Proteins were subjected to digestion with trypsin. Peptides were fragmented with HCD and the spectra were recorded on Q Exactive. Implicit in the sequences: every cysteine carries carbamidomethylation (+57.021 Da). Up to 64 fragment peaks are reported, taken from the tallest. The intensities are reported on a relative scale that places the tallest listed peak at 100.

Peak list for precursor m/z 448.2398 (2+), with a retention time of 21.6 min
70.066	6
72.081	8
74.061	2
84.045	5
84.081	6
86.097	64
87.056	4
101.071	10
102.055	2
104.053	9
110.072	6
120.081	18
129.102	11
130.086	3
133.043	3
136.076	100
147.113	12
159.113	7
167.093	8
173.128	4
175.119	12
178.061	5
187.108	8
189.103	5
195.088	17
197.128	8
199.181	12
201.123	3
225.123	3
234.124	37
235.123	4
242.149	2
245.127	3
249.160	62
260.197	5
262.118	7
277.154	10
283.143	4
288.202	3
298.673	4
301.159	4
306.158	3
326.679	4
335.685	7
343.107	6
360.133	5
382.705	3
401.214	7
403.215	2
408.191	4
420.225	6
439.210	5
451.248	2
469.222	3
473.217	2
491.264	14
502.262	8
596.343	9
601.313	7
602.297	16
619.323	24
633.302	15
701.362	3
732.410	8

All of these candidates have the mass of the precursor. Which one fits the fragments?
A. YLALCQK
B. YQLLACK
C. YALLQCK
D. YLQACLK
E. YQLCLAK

YLQACLK, candidate D. Count the b and y ions that match: 4 for A, 3 for B, 2 for C, 7 for D and 3 for E.

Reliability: confident
Ions assigned:
147.113: y1+
260.197: y2+
420.225: y3+
491.264: y4+
619.323: y5+
732.410: y6+
277.154: b2+
129.102: y1-H2O+
130.086: y1-NH3+
602.297: y5-NH3+
249.160: a2+
242.149: int. LQ
360.133: int. QAC
473.217: int. LQAC
84.045: Imm-Q-NH3
84.081: Imm-K-NH3
86.097: Imm-L/I
101.071: Imm-Q
133.043: Imm-C(cam)
136.076: Imm-Y